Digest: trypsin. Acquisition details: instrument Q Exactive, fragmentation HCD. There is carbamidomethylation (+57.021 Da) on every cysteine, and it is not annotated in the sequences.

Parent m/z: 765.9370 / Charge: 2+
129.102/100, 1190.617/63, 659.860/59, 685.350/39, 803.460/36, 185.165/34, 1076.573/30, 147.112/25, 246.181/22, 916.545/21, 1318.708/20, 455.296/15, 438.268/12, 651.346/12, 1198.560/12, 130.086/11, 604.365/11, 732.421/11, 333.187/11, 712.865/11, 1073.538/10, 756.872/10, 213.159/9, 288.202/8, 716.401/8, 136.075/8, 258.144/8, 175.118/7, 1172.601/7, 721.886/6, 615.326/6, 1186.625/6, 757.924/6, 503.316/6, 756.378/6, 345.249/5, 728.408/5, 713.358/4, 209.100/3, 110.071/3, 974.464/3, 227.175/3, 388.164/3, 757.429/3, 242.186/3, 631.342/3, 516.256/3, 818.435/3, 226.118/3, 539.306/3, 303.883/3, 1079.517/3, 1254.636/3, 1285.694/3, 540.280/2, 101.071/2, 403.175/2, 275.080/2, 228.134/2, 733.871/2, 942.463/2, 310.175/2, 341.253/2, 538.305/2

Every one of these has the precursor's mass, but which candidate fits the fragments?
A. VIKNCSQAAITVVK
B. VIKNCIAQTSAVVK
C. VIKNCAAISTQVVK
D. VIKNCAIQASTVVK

Candidate B. Ion types: b and y; matched: 15 for A, 20 for B, 15 for C and 17 for D.

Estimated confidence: 99%
Fragment ions: 101.071 (immonium Q), 129.102 (y1-18), 130.086 (y1-17), 147.112 (y1), 185.165 (a2), 213.159 (b2), 242.186 (int. IK), 246.181 (y2), 258.144 (int. SAV), 275.080 (int. NC), 341.253 (b3), 345.249 (y3), 388.164 (int. NCI), 403.175 (int. KNC), 438.268 (b4-17), 455.296 (b4), 503.316 (y5), 516.256 (int. IKNC), 604.365 (y6), 615.326 (b5), 651.346 (y12-17^2), 659.860 (y12^2), 716.401 (y13^2), 728.408 (b6), 732.421 (y7), 757.429 (parent-17^2), 803.460 (y8), 916.545 (y9), 1076.573 (y10), 1172.601 (y11-18), 1186.625 (b11), 1190.617 (y11), 1285.694 (b12), 1318.708 (y12)